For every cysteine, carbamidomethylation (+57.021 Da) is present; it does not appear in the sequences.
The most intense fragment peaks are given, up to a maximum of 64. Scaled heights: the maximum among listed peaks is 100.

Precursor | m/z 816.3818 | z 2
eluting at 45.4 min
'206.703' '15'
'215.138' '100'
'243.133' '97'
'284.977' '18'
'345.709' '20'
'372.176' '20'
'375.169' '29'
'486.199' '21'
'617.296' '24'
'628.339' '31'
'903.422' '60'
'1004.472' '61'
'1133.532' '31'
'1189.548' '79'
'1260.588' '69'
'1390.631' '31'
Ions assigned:
  375.169 y3 +MN[-17.0265]K
  617.296 y5 +IE
  903.422 y8 +SAQ
  1004.472 y9 +T
  1189.548 y12 +GGA
  1260.588 y13 +A
  243.133 b2 +LE
  372.176 b3 +E
  486.199 y4-H2O
  215.138 a2
Assignment: LEEAGGATSAQIEMN[-17.0265]K (0.40) or something unlisted (0.60)

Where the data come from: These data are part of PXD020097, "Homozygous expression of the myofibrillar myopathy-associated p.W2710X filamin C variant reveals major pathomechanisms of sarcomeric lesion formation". The sample material stems from Mus musculus. The sample: material: soleus muscle fiber sarcoplasm, laser-microdissected; extract: tryptic digest. The digestion used trypsin. Measured on Q Exactive.